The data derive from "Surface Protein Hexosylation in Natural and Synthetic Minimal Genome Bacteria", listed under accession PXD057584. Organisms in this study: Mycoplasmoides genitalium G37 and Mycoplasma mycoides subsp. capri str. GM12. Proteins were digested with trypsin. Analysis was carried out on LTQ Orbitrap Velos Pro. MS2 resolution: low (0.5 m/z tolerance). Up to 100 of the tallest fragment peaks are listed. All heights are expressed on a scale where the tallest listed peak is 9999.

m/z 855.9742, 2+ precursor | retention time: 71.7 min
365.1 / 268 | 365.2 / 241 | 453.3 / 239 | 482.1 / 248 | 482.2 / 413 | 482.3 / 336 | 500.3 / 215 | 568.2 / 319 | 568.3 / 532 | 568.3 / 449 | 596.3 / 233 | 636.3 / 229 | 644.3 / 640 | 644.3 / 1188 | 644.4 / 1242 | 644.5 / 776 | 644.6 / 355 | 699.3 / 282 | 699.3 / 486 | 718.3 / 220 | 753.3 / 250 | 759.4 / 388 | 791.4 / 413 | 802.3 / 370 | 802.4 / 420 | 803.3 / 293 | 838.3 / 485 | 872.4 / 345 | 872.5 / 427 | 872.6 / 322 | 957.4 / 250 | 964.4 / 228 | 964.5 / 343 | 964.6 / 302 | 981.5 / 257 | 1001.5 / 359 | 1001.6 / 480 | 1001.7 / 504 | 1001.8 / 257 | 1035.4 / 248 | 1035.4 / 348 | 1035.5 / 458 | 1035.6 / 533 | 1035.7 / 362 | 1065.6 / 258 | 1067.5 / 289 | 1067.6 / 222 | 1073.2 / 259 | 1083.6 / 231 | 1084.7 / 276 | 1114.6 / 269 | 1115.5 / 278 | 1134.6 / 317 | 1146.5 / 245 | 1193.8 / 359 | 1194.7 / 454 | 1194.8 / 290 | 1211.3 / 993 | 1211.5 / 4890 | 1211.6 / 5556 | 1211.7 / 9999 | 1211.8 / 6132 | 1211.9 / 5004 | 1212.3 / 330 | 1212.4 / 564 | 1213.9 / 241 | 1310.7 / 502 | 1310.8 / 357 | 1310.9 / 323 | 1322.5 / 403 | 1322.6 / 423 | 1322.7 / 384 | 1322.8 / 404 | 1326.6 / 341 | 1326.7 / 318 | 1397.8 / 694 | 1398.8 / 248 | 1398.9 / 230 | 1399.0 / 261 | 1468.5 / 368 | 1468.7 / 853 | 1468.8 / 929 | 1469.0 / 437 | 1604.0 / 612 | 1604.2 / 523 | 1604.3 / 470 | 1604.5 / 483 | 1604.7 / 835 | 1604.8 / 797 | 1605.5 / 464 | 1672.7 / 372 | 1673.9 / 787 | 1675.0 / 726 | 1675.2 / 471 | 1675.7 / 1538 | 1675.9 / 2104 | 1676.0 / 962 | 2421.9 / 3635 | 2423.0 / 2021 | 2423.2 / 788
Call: ELASVPIELDQVNRK
Reliability: 0.99
Mods: none | Formula: C74H127N21O25 | Theoretical neutral mass: 1709.9312 Da | Precursor error: +1.5 ppm | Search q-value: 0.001 | Source protein: IstB-like ATP binding family protein (TS59_0675, A0AAE2JTN0) | Position in protein: 258-272 | Observed mass: 1709.934 Da | Cleavage: one end was not made by the enzyme | Order taken from the database: Q11-K15
Interpreted peaks:
1211.7	y10
644.4	y5
1468.8	y13
1397.8	y12
1001.7	y8
1310.7	y11
1194.7	y10-17
872.5	y7
482.2	b5-18
791.4	y14^2
759.4	y6
1193.8	y10-18
1067.5	b10
1114.6	y9
1398.8	y12 M+1
500.3	b5